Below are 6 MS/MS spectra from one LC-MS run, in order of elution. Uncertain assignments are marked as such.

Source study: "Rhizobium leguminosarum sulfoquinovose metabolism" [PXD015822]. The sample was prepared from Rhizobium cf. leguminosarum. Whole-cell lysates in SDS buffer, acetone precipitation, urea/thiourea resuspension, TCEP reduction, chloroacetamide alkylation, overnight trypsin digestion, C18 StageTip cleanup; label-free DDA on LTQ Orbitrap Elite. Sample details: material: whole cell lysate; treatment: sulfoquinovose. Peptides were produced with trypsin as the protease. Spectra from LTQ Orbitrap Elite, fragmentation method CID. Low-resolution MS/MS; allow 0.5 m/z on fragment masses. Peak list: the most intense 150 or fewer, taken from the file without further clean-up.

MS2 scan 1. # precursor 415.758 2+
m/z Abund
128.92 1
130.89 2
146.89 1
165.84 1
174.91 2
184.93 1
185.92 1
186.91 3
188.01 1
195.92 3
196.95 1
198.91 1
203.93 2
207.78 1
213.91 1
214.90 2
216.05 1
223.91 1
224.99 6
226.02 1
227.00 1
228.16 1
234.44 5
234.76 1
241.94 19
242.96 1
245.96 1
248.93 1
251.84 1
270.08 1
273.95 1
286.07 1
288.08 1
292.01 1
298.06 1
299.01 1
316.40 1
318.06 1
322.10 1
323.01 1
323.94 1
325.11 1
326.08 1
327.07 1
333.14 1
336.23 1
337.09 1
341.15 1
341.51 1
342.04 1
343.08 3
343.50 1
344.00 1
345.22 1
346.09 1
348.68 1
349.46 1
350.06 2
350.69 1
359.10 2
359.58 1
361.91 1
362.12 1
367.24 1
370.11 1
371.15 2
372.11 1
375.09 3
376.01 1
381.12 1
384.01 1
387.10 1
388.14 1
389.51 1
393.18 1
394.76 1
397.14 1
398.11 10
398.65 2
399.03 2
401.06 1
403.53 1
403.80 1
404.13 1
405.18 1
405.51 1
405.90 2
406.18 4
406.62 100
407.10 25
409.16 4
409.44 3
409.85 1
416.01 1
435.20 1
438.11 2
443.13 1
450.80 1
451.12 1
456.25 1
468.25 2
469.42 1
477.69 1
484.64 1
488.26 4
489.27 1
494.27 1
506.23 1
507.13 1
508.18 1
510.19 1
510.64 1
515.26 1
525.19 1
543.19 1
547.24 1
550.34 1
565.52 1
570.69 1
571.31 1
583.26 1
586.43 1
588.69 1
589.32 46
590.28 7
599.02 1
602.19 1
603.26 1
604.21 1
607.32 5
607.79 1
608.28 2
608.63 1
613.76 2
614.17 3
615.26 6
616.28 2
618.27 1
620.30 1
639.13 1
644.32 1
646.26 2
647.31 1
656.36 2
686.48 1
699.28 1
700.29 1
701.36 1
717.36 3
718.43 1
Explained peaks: 375.09 y3 +SLR; 488.26 y4 +L; 589.32 y5 +T; 717.36 y6 +Q; 359.10 y6++; 241.94 b2 +IQ; 343.08 b3 +T; 224.99 b2-NH3; 406.62 parent-H2O++; 376.01 y3 M+1; 489.27 y4 M+1; 590.28 y5 M+1; 718.43 y6 M+1
Likeliest peptide: IQTLSLR, 90%

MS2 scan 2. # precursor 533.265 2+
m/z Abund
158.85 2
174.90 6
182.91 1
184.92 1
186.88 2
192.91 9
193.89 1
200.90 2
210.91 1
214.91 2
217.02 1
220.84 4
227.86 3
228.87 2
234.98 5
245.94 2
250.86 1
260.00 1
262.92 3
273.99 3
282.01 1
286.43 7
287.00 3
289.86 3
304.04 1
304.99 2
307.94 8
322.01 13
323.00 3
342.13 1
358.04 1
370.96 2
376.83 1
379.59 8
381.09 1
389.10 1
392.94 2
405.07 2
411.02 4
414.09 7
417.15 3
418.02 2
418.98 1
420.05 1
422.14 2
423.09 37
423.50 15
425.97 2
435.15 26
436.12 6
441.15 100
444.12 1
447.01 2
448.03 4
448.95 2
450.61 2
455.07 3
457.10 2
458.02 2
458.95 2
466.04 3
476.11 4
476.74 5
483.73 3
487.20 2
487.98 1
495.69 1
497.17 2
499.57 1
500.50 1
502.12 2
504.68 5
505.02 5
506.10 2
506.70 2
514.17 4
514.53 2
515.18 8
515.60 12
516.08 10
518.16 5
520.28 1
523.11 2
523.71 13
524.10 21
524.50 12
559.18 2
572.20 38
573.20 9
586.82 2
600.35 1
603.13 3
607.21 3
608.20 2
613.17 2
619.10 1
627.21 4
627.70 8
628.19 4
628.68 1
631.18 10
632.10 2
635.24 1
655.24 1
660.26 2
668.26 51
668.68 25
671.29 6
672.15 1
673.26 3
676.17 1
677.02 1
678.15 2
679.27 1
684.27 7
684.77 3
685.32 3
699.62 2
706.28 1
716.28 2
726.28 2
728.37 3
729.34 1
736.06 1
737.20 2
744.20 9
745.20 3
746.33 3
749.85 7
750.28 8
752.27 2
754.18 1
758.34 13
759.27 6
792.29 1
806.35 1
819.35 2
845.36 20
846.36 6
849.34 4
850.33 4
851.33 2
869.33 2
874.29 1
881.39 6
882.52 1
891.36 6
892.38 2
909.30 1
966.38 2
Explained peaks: 322.01 y2 +FR; 435.15 y3 +L; 572.20 y4 +H; 758.34 y5 +W; 379.59 y5++; 845.36 y6 +S; 423.09 y6++; 307.94 b3 +GYS; 631.18 b5 +WH; 744.20 b6 +L; 891.36 b7 +F; 417.15 y3-H2O; 476.11 b4-H2O; 192.91 a2; 524.10 parent-H2O++; 436.12 y3 M+1; 573.20 y4 M+1; 632.10 b5 M+1; 745.20 b6 M+1; 759.27 y5 M+1; 846.36 y6 M+1; 892.38 b7 M+1
Likeliest peptide: GYSWHLFR, 95%

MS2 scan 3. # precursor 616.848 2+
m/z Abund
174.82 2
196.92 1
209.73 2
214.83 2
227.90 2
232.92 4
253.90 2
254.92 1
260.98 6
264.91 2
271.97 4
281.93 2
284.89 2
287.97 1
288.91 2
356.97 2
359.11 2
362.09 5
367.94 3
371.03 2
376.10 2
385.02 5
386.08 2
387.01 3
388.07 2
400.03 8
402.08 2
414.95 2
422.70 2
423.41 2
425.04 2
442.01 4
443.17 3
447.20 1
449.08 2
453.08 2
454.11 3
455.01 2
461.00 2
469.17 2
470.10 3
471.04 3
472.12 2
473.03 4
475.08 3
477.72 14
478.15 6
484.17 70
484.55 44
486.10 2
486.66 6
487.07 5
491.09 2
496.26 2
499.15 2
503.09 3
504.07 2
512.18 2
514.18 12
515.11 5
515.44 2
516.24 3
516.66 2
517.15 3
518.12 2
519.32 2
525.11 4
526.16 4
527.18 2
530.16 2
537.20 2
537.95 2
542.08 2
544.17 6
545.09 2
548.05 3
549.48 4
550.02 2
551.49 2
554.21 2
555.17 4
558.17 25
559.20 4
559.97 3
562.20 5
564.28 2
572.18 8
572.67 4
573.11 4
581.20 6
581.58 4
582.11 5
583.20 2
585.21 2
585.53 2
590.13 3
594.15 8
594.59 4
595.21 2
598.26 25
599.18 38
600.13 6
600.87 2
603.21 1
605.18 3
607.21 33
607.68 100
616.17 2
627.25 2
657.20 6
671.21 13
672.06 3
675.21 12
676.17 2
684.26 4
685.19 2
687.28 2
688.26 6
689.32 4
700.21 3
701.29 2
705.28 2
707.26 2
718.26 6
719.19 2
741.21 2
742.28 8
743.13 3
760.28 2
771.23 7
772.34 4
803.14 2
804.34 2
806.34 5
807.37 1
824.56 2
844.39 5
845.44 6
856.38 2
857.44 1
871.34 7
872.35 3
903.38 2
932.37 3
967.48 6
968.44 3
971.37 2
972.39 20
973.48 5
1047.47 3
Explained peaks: none made
Likeliest peptide: no confident match

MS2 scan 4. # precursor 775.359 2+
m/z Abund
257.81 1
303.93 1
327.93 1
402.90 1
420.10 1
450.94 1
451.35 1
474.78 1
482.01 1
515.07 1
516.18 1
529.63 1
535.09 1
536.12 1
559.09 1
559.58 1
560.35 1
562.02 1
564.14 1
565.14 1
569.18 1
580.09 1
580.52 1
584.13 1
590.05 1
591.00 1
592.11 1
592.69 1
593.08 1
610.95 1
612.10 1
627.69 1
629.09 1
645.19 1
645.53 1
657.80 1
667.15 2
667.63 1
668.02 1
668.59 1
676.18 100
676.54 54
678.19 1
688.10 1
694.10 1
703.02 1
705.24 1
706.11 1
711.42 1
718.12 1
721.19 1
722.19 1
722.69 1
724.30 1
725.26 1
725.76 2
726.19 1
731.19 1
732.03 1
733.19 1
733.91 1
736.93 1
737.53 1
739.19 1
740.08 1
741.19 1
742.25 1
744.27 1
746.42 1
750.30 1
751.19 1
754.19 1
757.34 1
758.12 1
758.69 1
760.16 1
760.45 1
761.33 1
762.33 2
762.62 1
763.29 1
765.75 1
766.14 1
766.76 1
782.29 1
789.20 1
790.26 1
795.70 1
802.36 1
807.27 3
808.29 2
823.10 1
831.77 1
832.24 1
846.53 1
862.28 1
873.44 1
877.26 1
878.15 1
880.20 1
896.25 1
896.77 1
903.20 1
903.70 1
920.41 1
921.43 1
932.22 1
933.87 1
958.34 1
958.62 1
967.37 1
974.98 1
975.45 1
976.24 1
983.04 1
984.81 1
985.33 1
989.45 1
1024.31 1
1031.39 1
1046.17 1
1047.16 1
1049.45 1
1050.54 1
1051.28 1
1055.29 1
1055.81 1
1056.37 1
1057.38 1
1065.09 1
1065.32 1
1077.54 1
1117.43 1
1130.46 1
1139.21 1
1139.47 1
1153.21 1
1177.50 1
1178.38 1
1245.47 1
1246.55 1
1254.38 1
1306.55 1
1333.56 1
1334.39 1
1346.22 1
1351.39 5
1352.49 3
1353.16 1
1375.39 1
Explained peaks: none made
Likeliest peptide: unidentified

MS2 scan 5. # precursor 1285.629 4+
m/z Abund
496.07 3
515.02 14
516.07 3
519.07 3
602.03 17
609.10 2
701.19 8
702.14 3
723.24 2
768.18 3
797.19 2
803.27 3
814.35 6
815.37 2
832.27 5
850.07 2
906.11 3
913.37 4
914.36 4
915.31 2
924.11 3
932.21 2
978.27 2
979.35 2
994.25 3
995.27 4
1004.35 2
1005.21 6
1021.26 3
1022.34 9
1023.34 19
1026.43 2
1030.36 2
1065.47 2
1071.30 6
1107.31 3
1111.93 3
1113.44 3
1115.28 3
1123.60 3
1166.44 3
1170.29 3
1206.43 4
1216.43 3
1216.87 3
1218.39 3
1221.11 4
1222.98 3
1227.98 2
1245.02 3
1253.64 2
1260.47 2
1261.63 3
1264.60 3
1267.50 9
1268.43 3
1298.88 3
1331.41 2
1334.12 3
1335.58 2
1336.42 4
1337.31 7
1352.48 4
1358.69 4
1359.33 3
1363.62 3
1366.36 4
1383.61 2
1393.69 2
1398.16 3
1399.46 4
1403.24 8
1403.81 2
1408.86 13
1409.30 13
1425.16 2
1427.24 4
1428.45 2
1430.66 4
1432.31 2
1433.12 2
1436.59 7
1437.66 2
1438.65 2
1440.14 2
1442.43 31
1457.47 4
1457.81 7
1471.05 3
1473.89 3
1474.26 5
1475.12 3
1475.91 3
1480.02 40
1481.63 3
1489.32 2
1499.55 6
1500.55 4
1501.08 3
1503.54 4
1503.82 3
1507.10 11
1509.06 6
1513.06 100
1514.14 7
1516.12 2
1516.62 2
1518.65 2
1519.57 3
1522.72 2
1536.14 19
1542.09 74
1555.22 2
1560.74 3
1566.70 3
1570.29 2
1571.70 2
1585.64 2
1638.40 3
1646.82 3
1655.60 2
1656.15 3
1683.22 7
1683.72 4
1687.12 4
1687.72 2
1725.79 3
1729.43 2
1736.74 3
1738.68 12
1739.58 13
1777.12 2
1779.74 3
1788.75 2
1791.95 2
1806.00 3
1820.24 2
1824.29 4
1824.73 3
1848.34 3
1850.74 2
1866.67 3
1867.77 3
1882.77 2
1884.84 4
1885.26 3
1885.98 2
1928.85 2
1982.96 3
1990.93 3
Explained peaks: none made
Likeliest peptide: unassigned

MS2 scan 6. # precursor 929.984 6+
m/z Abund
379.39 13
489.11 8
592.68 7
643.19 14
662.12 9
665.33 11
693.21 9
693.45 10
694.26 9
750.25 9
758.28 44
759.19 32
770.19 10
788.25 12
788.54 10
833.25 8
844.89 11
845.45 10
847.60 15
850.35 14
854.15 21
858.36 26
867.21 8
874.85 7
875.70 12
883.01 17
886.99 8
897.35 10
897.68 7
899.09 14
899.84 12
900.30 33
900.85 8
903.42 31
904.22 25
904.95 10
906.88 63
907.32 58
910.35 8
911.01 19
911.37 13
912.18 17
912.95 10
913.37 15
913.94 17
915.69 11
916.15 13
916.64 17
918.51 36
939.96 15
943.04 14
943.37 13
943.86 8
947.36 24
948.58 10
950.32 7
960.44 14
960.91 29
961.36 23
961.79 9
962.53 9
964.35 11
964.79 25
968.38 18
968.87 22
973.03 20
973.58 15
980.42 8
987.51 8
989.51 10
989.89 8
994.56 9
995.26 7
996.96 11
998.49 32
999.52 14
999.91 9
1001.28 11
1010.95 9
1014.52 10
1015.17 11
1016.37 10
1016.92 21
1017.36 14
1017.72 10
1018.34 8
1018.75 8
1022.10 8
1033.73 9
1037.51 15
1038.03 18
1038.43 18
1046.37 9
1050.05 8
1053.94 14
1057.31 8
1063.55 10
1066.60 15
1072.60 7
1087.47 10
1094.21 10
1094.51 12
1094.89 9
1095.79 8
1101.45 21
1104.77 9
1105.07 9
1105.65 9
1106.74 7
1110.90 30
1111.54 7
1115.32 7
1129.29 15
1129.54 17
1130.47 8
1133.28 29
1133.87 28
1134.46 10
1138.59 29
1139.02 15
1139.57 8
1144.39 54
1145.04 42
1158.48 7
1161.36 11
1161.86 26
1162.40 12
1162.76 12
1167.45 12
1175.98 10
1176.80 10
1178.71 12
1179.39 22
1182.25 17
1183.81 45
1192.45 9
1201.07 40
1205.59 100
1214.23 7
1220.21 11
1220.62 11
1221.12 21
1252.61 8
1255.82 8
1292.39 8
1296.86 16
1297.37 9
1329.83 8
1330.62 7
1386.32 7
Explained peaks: none made
Likeliest peptide: no peptide assigned